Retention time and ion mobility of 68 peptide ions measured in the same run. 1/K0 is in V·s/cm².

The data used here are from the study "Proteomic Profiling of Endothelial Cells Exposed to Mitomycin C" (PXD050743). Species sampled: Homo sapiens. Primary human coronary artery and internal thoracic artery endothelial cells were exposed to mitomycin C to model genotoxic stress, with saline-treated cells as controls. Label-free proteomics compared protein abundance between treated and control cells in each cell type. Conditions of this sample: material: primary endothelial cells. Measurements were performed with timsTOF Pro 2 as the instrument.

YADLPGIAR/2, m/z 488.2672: 26.0 min, 1/K0 0.849
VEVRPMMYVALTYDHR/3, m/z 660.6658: 41.2 min, 1/K0 0.942
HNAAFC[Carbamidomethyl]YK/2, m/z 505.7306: 9.7 min, 1/K0 0.868
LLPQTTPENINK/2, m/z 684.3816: 20.9 min, 1/K0 0.964
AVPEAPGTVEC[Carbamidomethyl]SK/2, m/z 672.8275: 13.7 min, 1/K0 0.962
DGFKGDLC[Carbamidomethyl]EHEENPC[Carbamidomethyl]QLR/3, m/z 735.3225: 19.6 min, 1/K0 0.907
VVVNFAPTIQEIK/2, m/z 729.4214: 45.6 min, 1/K0 1.010
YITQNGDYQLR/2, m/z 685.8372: 19.0 min, 1/K0 0.985
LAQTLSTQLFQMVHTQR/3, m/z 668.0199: 49.4 min, 1/K0 0.952
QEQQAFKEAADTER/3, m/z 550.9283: 10.4 min, 1/K0 0.866
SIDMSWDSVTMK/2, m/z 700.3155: 41.2 min, 1/K0 0.976
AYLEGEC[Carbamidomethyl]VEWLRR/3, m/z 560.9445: 35.4 min, 1/K0 0.849
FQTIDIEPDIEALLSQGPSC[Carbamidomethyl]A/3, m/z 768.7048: 62.4 min, 1/K0 1.014
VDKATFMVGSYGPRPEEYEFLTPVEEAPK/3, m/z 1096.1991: 50.4 min, 1/K0 1.101
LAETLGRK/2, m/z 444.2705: 8.5 min, 1/K0 0.807
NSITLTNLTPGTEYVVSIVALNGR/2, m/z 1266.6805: 60.8 min, 1/K0 1.348
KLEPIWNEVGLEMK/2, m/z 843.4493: 49.4 min, 1/K0 1.085
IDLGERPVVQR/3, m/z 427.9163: 19.2 min, 1/K0 0.775
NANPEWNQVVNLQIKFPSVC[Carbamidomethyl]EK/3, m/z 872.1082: 53.8 min, 1/K0 0.986
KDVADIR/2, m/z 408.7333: 8.2 min, 1/K0 0.779
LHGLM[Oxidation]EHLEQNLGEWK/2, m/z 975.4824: 44.3 min, 1/K0 1.180
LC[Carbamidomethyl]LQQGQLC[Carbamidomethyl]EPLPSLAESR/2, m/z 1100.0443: 45.6 min, 1/K0 1.234
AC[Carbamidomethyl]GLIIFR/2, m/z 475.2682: 40.8 min, 1/K0 0.833
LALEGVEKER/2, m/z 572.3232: 16.2 min, 1/K0 0.957
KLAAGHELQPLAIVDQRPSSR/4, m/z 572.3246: 29.0 min, 1/K0 0.905
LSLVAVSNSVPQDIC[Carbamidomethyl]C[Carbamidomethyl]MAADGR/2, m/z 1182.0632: 52.6 min, 1/K0 1.287
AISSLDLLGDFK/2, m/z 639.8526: 54.5 min, 1/K0 0.966
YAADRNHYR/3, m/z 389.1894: 5.7 min, 1/K0 0.698
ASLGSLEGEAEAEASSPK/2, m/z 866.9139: 30.0 min, 1/K0 1.124
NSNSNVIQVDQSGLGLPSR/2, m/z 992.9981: 35.5 min, 1/K0 1.163
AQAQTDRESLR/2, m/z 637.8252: 6.7 min, 1/K0 0.940
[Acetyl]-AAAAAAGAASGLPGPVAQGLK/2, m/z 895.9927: 46.4 min, 1/K0 1.211
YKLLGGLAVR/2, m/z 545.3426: 32.1 min, 1/K0 0.913
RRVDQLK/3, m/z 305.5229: 5.8 min, 1/K0 0.688
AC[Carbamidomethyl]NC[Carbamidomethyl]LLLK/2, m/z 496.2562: 22.1 min, 1/K0 0.890
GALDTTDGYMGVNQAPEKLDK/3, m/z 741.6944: 28.3 min, 1/K0 0.986
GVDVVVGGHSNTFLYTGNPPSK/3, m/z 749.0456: 34.9 min, 1/K0 1.022
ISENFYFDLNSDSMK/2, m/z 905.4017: 47.0 min, 1/K0 1.146
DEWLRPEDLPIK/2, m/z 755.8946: 44.2 min, 1/K0 1.022
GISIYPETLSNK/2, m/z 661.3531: 32.9 min, 1/K0 0.967
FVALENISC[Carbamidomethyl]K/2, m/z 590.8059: 29.2 min, 1/K0 0.906
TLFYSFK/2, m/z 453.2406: 35.7 min, 1/K0 0.776
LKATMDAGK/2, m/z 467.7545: 7.7 min, 1/K0 0.845
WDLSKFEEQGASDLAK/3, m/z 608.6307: 41.2 min, 1/K0 0.812
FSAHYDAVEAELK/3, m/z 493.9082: 26.0 min, 1/K0 0.785
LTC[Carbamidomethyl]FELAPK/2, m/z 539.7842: 29.5 min, 1/K0 0.880
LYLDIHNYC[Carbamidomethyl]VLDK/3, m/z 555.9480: 42.3 min, 1/K0 0.817
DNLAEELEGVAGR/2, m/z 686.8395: 43.0 min, 1/K0 0.955
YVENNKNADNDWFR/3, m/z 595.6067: 21.6 min, 1/K0 0.844
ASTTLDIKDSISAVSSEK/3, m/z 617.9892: 33.4 min, 1/K0 0.915
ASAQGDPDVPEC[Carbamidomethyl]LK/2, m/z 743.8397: 18.8 min, 1/K0 1.003
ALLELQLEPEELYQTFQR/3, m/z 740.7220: 60.8 min, 1/K0 1.001
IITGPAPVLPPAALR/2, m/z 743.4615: 47.4 min, 1/K0 1.023
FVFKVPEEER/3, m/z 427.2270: 30.1 min, 1/K0 0.796
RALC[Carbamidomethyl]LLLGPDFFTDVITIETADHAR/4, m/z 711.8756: 62.1 min, 1/K0 0.953
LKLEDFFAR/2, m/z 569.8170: 44.7 min, 1/K0 0.915
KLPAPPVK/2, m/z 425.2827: 25.2 min, 1/K0 0.783
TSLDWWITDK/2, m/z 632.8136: 48.7 min, 1/K0 0.924
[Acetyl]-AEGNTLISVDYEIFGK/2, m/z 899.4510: 60.4 min, 1/K0 1.198
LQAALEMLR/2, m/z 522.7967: 36.7 min, 1/K0 0.851
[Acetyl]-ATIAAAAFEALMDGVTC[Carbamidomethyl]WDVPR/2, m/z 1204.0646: 64.7 min, 1/K0 1.391
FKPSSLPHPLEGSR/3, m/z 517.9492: 20.9 min, 1/K0 0.851
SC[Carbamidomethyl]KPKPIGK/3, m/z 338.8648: 5.4 min, 1/K0 0.698
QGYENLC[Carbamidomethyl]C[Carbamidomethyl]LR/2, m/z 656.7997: 22.2 min, 1/K0 0.950
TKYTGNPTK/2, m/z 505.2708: 5.7 min, 1/K0 0.844
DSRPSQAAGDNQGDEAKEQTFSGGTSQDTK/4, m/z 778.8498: 9.7 min, 1/K0 1.018
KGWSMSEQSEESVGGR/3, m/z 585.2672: 15.8 min, 1/K0 0.841
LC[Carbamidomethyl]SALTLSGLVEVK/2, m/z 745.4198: 51.9 min, 1/K0 1.046